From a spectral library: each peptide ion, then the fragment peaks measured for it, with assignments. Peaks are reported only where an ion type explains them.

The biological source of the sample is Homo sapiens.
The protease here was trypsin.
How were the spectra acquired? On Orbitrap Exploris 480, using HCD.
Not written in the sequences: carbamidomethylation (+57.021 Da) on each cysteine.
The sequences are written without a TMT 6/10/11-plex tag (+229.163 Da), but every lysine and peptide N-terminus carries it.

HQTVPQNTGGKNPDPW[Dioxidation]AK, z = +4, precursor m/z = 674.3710
110.071 10 immonium H
198.124 9 internal-PQ-CO
212.103 4 internal-NP
213.087 6 internal-PD
226.119 28 internal-PQ
230.170 54 cleaved tag
248.147 15 b2²⁺
289.666 40 b3-H2O²⁺
298.671 29 b3²⁺
316.129 6 internal-PW[Dioxidation]
340.160 12 internal-PQN
367.229 29 b1
376.275 39 y1
381.721 8 y4²⁺
447.312 100 y2
495.288 30 b2
568.340 6 a3
578.325 21 b3-H2O
586.351 7 internal-GGKN
596.336 63 b3
647.369 9 y3-H2O
665.385 10 y3
667.411 21 a4
677.393 15 b4-H2O
695.404 67 b4
744.429 17 y4-H2O
762.434 70 y4
780.432 6 y10²⁺
780.934 9 y10²⁺ iso1
887.975 5 y12²⁺
Estimated confidence: probable, 90%